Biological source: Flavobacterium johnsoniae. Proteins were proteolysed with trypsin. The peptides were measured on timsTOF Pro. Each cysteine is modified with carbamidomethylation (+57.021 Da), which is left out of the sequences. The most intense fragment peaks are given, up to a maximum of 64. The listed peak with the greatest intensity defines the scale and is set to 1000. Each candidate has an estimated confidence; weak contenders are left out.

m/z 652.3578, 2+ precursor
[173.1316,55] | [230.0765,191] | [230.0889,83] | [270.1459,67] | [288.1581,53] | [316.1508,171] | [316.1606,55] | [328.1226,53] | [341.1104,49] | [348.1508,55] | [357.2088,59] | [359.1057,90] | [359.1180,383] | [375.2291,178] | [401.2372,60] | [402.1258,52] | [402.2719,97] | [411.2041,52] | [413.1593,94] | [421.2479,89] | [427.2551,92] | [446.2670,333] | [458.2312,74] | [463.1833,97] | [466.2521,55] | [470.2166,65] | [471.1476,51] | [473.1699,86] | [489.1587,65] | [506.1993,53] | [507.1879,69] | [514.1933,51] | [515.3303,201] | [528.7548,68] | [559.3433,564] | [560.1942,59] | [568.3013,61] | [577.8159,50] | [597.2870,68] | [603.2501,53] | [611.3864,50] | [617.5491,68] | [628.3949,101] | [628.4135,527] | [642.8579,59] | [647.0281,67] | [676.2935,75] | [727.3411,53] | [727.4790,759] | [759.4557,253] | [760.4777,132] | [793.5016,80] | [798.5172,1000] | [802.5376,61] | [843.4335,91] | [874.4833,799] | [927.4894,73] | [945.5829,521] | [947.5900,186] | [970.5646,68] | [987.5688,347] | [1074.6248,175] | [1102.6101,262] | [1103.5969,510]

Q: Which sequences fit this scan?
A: NDEFAVLNLIR
Posterior probability: 99%

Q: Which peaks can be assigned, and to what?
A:
* 515.3303 = y4
* 628.4135 = y5
* 727.4790 = y6
* 798.5172 = y7
* 945.5829 = y8
* 1074.6248 = y9
* 230.0765 = b2
* 359.1180 = b3
* 676.2935 = b6
* 611.3864 = y5-NH3
* 341.1104 = b3-H2O
* 489.1587 = b4-NH3
* 560.1942 = b5-NH3
* 463.1833 = internal-DEFA
Likely co-fragmented peptide: SLDLDSIIAEVK (2+, m/z 651.86): b3 316.1508, y5 559.3433, y7 759.4557, y8 874.4833, y9 987.5688